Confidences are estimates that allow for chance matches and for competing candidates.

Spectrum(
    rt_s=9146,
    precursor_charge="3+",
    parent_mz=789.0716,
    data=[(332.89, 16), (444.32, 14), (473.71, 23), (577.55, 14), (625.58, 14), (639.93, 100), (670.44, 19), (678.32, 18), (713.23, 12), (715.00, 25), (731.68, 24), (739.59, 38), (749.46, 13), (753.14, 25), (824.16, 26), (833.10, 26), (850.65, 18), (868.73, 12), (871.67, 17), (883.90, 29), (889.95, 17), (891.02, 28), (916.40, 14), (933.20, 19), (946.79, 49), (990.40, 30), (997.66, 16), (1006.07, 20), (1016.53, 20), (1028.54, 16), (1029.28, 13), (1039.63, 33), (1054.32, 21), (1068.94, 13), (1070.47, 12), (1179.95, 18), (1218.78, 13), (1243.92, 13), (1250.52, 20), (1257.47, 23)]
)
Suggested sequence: LQLEYC(cam)SLTAASC(cam)EPLAAVLR
Certainty: very likely
Competing matches: none
Precursor mass error: +4.7 ppm
Share of listed intensity explained: 23%
From protein: Ribonuclease inhibitor (RNH1, A0AAA9SSX1)
Location: 216-236
Protein's organism: Bos taurus
Measured neutral mass: 2364.193 Da
Ions assigned:
m/z 739.59: y7
m/z 749.46: b13++
m/z 868.73: y8
m/z 990.40: b8-NH3 or b18++
m/z 1006.07: y18++
m/z 1028.54: y9
m/z 1039.63: b19++
m/z 1250.52: b11
m/z 1257.47: y12

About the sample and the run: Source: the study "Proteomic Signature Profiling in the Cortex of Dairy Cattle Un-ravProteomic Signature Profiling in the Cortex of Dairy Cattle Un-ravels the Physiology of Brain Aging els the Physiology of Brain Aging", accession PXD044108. Organism of origin: Bos taurus. Sample details: material: brain cortex; health: healthy; treatment: adult (7-12 years). Enzyme: trypsin. Spectra were recorded on LTQ Orbitrap using CID fragmentation. Expect fragment mass errors of up to 0.5 m/z.